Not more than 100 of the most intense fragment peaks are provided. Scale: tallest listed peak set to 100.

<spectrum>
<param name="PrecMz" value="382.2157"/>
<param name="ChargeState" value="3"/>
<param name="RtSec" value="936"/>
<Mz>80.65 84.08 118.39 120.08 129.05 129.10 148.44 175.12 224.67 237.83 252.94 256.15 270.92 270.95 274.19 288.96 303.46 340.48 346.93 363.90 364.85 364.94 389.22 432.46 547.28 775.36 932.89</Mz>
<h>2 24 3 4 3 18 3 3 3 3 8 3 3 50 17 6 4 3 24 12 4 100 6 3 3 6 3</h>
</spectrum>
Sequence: KLKAEDADVR
How sure: 0.90
PTMs: none | Chemical formula: C48H85N15O17 | Matched intensity: 18% | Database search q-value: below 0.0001 | Protein: Assembly factor BSco of the Cu(A) site of cytochrome c oxidase (BATR1942_08725, A0ABM5LXT4) | Species: Bacillus atrophaeus | Neutral mass: 1143.625 Da
Peaks accounted for: 175.12 (y1) | 274.19 (y2) | 389.22 (y3) | 775.36 (y7) | 84.08 (imm K-NH3)

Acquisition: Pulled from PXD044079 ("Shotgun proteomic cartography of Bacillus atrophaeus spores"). The sample analysed here came from Bacillus atrophaeus ATCC 9372. Shotgun proteomics was used to catalogue the proteome of Bacillus atrophaeus spores, a biological indicator used to test decontamination procedures. Four spore protein samples were analysed. The sample: strain: ATCC 9372; material: spores; extract: SDS-PAGE single band, trypsin digest. Cleaved with trypsin. The instrument was Q Exactive HF.